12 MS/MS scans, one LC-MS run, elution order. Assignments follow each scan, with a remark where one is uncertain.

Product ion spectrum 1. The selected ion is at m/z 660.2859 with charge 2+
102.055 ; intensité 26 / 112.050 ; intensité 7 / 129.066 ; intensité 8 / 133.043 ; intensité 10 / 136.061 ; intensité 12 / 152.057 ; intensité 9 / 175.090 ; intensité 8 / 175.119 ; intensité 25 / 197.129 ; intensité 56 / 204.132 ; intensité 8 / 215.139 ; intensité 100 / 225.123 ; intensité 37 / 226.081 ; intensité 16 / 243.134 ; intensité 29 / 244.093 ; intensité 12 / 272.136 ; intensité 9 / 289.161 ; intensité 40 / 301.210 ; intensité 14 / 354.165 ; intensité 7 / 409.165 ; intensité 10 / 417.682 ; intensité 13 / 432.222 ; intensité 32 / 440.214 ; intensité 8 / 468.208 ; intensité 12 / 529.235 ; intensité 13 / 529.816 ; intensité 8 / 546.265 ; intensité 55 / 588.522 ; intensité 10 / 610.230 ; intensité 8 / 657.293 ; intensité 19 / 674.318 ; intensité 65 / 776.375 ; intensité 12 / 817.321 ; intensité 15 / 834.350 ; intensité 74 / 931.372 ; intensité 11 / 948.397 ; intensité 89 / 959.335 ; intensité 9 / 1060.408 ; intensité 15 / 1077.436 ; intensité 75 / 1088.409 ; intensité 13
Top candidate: ELENC[+57.0215]QNE[+14.0157]NR 90%
Elemental formula: C50H82N18O22S
Precursor error: +0.1 ppm
Protein match: OmpA family protein (PBR_0350, D8DY01)
Location: 26-35
Taxon: Segatella baroniae
Marked peaks:
| m/z | ion |
|---|---|
| 102.055 | a1 |
| 133.043 | Imm-C(cam) |
| 175.119 | y1 |
| 215.139 | a2 |
| 225.123 | b2-H2O |
| 226.081 | internal-EN-H2O |
| 243.134 | b2 |
| 244.093 | internal-EN |
| 272.136 | y2-NH3 |
| 289.161 | y2 |
| 354.165 | b3-H2O |
| 409.165 | y6-NH3++ |
| 417.682 | y6++ |
| 432.222 | y3 |
| 468.208 | b4-H2O |
| 529.235 | y4-NH3 |
| 546.265 | y4 |
| 657.293 | y5-NH3 |
| 674.318 | y5 |
| 817.321 | y6-NH3 |
| 834.350 | y6 |
| 931.372 | y7-NH3 |
| 948.397 | y7 |
| 1060.408 | y8-NH3 |
| 1077.436 | y8 |

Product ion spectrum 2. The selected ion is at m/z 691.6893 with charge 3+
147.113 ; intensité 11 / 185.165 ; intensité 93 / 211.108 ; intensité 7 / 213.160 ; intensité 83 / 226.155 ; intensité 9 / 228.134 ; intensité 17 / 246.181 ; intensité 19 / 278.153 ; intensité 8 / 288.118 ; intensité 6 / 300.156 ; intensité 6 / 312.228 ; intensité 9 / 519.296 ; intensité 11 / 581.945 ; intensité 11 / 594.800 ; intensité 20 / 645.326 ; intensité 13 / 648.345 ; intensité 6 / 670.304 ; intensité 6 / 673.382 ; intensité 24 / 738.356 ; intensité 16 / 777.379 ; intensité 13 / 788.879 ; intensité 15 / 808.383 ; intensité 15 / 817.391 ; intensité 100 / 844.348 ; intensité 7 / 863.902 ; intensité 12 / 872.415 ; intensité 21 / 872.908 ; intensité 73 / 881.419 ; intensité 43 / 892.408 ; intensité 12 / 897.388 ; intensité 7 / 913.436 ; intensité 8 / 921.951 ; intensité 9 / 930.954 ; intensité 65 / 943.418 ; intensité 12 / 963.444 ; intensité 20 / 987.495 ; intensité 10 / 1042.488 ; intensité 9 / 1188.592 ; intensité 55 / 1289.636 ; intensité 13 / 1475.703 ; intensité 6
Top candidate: VLVQGTGETPKADEEC[+71.0371]VVK 75%
Marked peaks:
| m/z | ion |
|---|---|
| 147.113 | y1 |
| 185.165 | a2 |
| 213.160 | b2 |
| 226.155 | internal-PK |
| 228.134 | internal-VQ |
| 246.181 | y2 |
| 288.118 | internal-TGE |
| 312.228 | b3 |
| 519.296 | y4 |
| 594.800 | y10++ |
| 645.326 | y11++ |
| 648.345 | y5 |
| 670.304 | internal-PKADEE |
| 738.356 | y13++ |
| 777.379 | y6 |
| 788.879 | y14++ |
| 808.383 | y15-H2O++ |
| 817.391 | y15++ |
| 872.415 | y16-H2O++ |
| 872.908 | y16-NH3++ |
| 881.419 | y16++ |
| 892.408 | y7 |
| 921.951 | y17-H2O++ |
| 930.954 | y17++ |
| 963.444 | y8 |
| 987.495 | y18++ |
| 1188.592 | y10 |
| 1289.636 | y11 |
| 1475.703 | y13 |

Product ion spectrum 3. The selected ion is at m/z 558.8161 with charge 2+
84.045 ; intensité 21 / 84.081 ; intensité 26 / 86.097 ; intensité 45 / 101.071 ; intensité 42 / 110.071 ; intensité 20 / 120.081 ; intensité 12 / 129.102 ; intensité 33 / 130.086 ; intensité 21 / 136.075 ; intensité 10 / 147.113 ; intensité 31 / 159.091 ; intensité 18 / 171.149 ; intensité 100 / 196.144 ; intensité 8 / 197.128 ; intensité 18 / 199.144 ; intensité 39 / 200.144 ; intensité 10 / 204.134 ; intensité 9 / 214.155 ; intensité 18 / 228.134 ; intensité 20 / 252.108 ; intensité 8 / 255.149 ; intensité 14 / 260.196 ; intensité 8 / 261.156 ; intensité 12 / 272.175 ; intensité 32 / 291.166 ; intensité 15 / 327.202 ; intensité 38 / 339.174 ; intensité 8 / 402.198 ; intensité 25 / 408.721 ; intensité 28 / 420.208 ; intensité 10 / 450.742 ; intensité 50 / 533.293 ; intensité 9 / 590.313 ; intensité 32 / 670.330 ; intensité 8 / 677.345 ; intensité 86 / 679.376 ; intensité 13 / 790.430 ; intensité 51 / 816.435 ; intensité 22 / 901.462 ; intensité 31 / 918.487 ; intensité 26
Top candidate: VVQISGLT[+27.9949]SGK 85% or VVQISGLTS[+27.9949]GK 5%
Elemental formula: C48H85N13O17
Precursor error: -0.9 ppm
Protein match: Putative lipoprotein (PBR_1964, D8DWD4)
Location: 602-612
Taxon: Segatella baroniae
Marked peaks, assuming the first:
| m/z | ion |
|---|---|
| 84.045 | Imm-Q-NH3 |
| 84.081 | Imm-K-NH3 |
| 86.097 | Imm-L/I |
| 101.071 | Imm-Q |
| 129.102 | y1-H2O |
| 130.086 | y1-NH3 |
| 147.113 | y1 |
| 171.149 | a2 |
| 199.144 | b2 |
| 204.134 | y2 |
| 228.134 | internal-VQ |
| 291.166 | y3 |
| 327.202 | b3 |
| 339.174 | y7++ |
| 402.198 | y4-H2O |
| 420.208 | y4 |
| 450.742 | y9-H2O++ |
| 533.293 | y5 |
| 590.313 | y6 |
| 677.345 | y7 |
| 790.430 | y8 |
| 901.462 | y9-NH3 |
| 918.487 | y9 |

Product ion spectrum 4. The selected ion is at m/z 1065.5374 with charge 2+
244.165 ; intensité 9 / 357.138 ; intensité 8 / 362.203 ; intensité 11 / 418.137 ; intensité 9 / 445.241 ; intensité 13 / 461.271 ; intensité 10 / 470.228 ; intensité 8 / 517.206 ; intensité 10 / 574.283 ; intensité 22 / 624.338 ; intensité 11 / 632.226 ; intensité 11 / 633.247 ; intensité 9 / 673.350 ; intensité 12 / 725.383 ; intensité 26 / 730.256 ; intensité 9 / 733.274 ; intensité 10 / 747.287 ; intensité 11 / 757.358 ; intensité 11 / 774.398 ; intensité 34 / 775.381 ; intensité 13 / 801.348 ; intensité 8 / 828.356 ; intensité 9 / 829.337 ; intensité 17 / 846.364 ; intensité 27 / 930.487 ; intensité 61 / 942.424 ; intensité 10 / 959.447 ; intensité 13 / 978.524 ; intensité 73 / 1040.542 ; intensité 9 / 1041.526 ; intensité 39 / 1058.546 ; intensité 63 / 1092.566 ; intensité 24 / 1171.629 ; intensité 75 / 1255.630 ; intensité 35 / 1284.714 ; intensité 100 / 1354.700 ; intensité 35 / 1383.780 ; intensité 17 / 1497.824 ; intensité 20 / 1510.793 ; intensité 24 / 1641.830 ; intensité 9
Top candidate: LTDC[+71.0371]ENVLIQGVTVENSPK 70%
Marked peaks:
| m/z | ion |
|---|---|
| 244.165 | y2 |
| 418.137 | internal-C[+71.0371]EN |
| 445.241 | y4 |
| 517.206 | internal-C[+71.0371]ENV |
| 574.283 | y5 |
| 673.350 | y6 |
| 774.398 | y7 |
| 828.356 | b7-H2O |
| 829.337 | b7-NH3 |
| 846.364 | b7 |
| 930.487 | y9 |
| 942.424 | b8-NH3 |
| 959.447 | b8 |
| 1040.542 | y10-H2O |
| 1041.526 | y10-NH3 |
| 1058.546 | y10 |
| 1171.629 | y11 |
| 1284.714 | y12 |
| 1383.780 | y13 |
| 1497.824 | y14 |

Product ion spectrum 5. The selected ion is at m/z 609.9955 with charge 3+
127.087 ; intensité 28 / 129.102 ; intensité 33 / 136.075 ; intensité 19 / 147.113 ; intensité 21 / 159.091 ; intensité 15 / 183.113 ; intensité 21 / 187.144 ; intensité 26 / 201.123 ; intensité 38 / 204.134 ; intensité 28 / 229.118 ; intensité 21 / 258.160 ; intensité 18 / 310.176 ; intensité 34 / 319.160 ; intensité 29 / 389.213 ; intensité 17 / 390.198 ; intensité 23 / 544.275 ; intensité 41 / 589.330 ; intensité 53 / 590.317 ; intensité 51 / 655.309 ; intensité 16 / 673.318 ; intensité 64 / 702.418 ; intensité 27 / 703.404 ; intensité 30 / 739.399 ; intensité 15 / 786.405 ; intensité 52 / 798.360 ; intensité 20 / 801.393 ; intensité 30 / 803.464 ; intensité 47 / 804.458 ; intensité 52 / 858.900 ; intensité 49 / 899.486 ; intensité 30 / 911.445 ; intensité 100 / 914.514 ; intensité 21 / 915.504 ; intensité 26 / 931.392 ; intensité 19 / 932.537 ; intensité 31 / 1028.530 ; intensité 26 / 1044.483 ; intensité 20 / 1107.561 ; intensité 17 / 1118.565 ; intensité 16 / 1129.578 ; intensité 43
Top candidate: IPVTAQEGDITLSLAN[+0.9840]GK 98%
Elemental formula: C79H134N20O29
Precursor error: +1.2 ppm
Protein match: Putative polygalacturonase (PBR_0366, D8DY17)
Location: 349-366
Taxon: Segatella baroniae
Marked peaks:
| m/z | ion |
|---|---|
| 129.102 | y1-H2O |
| 147.113 | y1 |
| 204.134 | y2 |
| 319.160 | y3 |
| 390.198 | y4 |
| 590.317 | y6 |
| 703.404 | y7 |
| 739.399 | b7 |
| 911.445 | b9 |
| 1107.561 | b11-H2O |

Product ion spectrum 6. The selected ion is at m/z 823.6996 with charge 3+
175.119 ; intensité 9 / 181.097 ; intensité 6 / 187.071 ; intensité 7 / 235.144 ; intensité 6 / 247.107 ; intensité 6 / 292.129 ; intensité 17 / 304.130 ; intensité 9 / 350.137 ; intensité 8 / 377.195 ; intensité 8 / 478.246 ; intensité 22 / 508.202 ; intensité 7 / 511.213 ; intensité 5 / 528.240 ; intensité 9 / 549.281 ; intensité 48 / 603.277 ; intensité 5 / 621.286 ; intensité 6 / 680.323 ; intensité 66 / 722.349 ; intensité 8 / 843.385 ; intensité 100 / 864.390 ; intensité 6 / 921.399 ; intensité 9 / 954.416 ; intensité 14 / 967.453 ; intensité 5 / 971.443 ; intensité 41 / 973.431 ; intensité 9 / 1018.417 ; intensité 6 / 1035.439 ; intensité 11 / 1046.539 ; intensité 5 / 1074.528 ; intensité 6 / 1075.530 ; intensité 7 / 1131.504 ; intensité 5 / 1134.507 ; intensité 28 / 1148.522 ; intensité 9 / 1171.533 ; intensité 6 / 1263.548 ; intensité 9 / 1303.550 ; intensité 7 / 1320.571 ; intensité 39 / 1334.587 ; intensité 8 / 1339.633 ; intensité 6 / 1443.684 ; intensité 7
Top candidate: ASYGELGNENIGEYQYMATMAR as its M+1 isotope 99%
Elemental formula: C105H158N28O37S2
Protein match: TonB-dependent outer membrane receptor (PBR_0340, D8DXZ1)
Location: 669-690
Taxon: Segatella baroniae
Marked peaks:
| m/z | ion |
|---|---|
| 175.119 | y1 |
| 187.071 | internal-GE |
| 292.129 | internal-YQ |
| 304.130 | b3-H2O |
| 350.137 | internal-YGE |
| 377.195 | y3 |
| 478.246 | y4 |
| 508.202 | b5 |
| 549.281 | y5 |
| 603.277 | b6-H2O |
| 621.286 | b6 |
| 680.323 | y6 |
| 843.385 | y7 |
| 921.399 | b9 |
| 954.416 | y8-NH3 |
| 971.443 | y8 |
| 1018.417 | b10-NH3 |
| 1035.439 | b10 |
| 1131.504 | b11-NH3 |
| 1134.507 | y9 |
| 1148.522 | b11 |
| 1263.548 | y10 |
| 1303.550 | y11-NH3 |
| 1320.571 | y11 |
| 1334.587 | b13 |

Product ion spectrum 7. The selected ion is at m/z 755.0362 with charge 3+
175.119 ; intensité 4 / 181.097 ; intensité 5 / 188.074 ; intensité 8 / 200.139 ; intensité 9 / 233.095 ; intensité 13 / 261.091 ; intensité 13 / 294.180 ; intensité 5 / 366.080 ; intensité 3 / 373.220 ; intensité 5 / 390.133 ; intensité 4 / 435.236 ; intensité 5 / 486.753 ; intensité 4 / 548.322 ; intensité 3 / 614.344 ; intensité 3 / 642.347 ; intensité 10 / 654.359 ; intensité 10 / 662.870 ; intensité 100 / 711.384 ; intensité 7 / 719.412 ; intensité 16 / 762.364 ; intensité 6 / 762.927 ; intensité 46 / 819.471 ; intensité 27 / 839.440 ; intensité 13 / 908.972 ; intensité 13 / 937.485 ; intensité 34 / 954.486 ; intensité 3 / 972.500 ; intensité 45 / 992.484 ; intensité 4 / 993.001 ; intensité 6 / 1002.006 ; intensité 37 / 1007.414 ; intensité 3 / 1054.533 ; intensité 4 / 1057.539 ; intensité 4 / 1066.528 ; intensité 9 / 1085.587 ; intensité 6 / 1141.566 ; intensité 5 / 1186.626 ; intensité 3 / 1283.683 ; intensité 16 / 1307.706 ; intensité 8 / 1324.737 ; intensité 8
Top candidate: M[+15.9949]EEGC[+57.0215]LSIPGLSENVVRPTR as its M+3 isotope 90%
Elemental formula: C93H158N28O33S2
Protein match: Peptide deformylase (def, D8DUP0)
Location: 95-114
Taxon: Segatella baroniae
Marked peaks:
| m/z | ion |
|---|---|
| 175.119 | y1 |
| 373.220 | y3 |
| 614.344 | y11++ |
| 654.359 | y12-NH3++ |
| 662.870 | y12++ |
| 719.412 | y13++ |
| 762.927 | y14++ |
| 819.471 | y15++ |
| 1307.706 | y12-NH3 |
| 1324.737 | y12 |

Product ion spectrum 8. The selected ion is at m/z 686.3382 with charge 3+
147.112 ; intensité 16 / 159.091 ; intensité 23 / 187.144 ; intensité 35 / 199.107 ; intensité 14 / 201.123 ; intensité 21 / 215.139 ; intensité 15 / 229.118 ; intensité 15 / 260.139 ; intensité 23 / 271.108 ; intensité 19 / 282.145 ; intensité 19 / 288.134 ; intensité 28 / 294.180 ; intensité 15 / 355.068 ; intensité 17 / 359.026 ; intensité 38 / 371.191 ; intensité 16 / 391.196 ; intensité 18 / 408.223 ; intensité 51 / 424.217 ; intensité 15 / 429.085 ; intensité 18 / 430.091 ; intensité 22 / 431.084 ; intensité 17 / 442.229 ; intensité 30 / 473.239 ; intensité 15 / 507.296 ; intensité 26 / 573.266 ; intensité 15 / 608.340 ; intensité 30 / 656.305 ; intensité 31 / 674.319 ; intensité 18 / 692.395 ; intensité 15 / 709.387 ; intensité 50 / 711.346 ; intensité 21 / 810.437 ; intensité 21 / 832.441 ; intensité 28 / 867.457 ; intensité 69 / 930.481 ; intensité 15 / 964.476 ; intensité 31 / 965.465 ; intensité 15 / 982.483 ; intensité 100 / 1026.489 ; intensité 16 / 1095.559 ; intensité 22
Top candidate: WTPTTAAMTLDGTTTVNFK as its M+1 isotope 99%
Elemental formula: C91H142N22O30S
Protein match: Uncharacterized protein (PBR_0282, D8DV03)
Location: 332-350
Taxon: Segatella baroniae
Marked peaks:
| m/z | ion |
|---|---|
| 147.112 | y1 |
| 159.091 | Imm-W |
| 187.144 | internal-TL-CO |
| 199.107 | internal-TP |
| 201.123 | internal-TV |
| 215.139 | internal-TL |
| 229.118 | internal-LD |
| 260.139 | a2 |
| 288.134 | b2 |
| 294.180 | y2 |
| 371.191 | internal-PTTA |
| 391.196 | y3-NH3 |
| 408.223 | y3 |
| 442.229 | internal-PTTAA |
| 507.296 | y4 |
| 573.266 | internal-PTTAAM |
| 608.340 | y5 |
| 709.387 | y6 |
| 711.346 | b7-H2O |
| 810.437 | y7 |
| 867.457 | y8 |
| 964.476 | y9-H2O |
| 965.465 | y9-NH3 |
| 982.483 | y9 |
| 1095.559 | y10 |

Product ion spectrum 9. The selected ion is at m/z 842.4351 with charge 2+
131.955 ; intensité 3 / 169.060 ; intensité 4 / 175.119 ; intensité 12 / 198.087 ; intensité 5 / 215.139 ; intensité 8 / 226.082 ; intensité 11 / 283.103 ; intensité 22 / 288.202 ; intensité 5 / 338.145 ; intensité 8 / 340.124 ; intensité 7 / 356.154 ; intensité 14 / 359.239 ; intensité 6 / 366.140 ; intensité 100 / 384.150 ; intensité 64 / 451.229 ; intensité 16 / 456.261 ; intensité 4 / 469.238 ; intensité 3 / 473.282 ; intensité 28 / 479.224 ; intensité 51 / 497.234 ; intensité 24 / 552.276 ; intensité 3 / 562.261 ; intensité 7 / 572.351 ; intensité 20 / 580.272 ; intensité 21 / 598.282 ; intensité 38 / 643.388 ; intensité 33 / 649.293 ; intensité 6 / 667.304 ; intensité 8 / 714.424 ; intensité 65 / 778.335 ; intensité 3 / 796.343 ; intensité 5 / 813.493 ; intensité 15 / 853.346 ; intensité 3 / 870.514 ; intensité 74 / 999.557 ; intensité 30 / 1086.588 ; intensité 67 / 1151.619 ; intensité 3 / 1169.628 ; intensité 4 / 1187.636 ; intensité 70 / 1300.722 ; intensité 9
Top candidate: AN[-17.0265]GGTLTSEGVAAVNALR 75%
Marked peaks:
| m/z | ion |
|---|---|
| 169.060 | b2 |
| 175.119 | y1 |
| 198.087 | a3 |
| 215.139 | internal-TL |
| 226.082 | b3 |
| 283.103 | b4 |
| 288.202 | y2 |
| 356.154 | a5 |
| 359.239 | y3 |
| 366.140 | b5-H2O |
| 384.150 | b5 |
| 469.238 | a6 |
| 473.282 | y4 |
| 479.224 | b6-H2O |
| 497.234 | b6 |
| 572.351 | y5 |
| 580.272 | b7-H2O |
| 598.282 | b7 |
| 643.388 | y6 |
| 667.304 | b8-H2O |
| 714.424 | y7 |
| 796.343 | b9-H2O |
| 813.493 | y8 |
| 870.514 | y9 |
| 999.557 | y10 |
| 1086.588 | y11 |
| 1169.628 | y12-H2O |
| 1187.636 | y12 |
| 1300.722 | y13 |

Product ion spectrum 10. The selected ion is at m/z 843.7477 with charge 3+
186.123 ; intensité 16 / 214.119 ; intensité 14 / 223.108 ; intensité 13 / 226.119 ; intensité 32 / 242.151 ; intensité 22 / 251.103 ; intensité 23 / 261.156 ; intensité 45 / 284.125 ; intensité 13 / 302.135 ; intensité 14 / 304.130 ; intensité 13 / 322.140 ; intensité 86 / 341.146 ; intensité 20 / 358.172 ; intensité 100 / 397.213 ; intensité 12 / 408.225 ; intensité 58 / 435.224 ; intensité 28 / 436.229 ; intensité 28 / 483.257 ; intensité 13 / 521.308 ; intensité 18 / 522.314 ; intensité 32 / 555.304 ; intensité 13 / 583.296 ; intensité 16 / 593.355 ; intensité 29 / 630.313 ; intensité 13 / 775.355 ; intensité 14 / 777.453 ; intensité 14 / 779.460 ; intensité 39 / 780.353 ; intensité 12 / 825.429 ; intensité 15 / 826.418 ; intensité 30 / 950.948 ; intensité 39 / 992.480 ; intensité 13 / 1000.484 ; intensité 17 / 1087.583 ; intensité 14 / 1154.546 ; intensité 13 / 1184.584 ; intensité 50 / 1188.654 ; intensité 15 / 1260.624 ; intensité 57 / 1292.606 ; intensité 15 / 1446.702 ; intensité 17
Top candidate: AETIIVPDVEEFPGHIAC[+57.0215]SSLSR as its M+2 isotope 60%
Marked peaks:
| m/z | ion |
|---|---|
| 284.125 | b3-H2O |
| 302.135 | b3 |
| 397.213 | b4-H2O |
| 950.948 | y17++ |
| 1000.484 | y18++ |
| 1184.584 | y11 |

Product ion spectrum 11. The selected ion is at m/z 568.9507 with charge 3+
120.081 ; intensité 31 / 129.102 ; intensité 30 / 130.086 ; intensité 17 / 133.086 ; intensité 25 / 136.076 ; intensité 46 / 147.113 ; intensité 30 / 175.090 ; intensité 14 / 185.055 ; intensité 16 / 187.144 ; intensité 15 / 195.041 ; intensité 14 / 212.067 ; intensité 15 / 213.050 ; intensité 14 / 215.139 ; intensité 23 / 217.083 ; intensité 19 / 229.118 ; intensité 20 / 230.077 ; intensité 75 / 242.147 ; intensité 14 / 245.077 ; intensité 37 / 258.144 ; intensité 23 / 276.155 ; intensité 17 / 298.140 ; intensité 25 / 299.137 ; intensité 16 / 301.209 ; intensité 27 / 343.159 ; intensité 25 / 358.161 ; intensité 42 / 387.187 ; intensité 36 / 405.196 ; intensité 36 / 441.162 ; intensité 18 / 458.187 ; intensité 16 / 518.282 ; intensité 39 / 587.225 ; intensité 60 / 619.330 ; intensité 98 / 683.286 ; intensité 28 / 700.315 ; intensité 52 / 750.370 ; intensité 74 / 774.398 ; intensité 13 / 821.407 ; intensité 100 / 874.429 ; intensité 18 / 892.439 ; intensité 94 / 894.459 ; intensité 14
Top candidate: DNIDEIIAAMTLEEK 99%
Elemental formula: C72H121N17O28S
Precursor error: +0.9 ppm
Protein match: Exo-1,4-beta glucosidase (PBR_0352, D8DY03)
Location: 28-42
Taxon: Segatella baroniae
Marked peaks:
| m/z | ion |
|---|---|
| 129.102 | y1-H2O |
| 130.086 | y1-NH3 |
| 147.113 | y1 |
| 187.144 | internal-TL-CO |
| 212.067 | b2-H2O |
| 213.050 | b2-NH3 |
| 215.139 | internal-TL |
| 217.083 | internal-DE-CO |
| 229.118 | internal-ID |
| 230.077 | b2 |
| 245.077 | internal-DE |
| 258.144 | y2-H2O |
| 276.155 | y2 |
| 343.159 | b3 |
| 358.161 | internal-IDE |
| 387.187 | y3-H2O |
| 405.196 | y3 |
| 441.162 | b4-NH3 |
| 458.187 | b4 |
| 518.282 | y4 |
| 587.225 | b5 |
| 619.330 | y5 |
| 683.286 | b6-NH3 |
| 700.315 | b6 |
| 750.370 | y6 |
| 821.407 | y7 |
| 874.429 | y8-H2O |
| 892.439 | y8 |

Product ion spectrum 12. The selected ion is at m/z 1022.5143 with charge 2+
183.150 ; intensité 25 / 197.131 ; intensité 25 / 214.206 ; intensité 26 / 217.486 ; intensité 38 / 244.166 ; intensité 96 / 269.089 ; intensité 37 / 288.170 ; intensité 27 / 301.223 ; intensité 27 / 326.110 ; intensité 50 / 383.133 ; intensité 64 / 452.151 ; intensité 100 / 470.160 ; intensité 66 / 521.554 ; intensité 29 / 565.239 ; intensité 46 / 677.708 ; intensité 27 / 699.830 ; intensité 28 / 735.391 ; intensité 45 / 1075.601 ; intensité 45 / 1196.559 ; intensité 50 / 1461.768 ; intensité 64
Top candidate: N[-17.0265]NGGGSLSEAVNIINMFVPK 20% or NN[-17.0265]GGGSLSEAVNIINMFVPK 20%
Marked peaks, assuming the first:
| m/z | ion |
|---|---|
| 197.131 | internal-VP |
| 244.166 | y2 |
| 269.089 | b3 |
| 326.110 | b4 |
| 383.133 | b5 |
| 452.151 | b6-H2O |
| 470.160 | b6 |
| 565.239 | b7-H2O |
| 735.391 | y6 |
| 1075.601 | y9 |
| 1196.559 | b13 |
| 1461.768 | y13 |

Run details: The sample derives from Segatella baroniae B14. Proteins were subjected to digestion with trypsin. The instrument was Q Exactive HF, and the fragmentation method was HCD.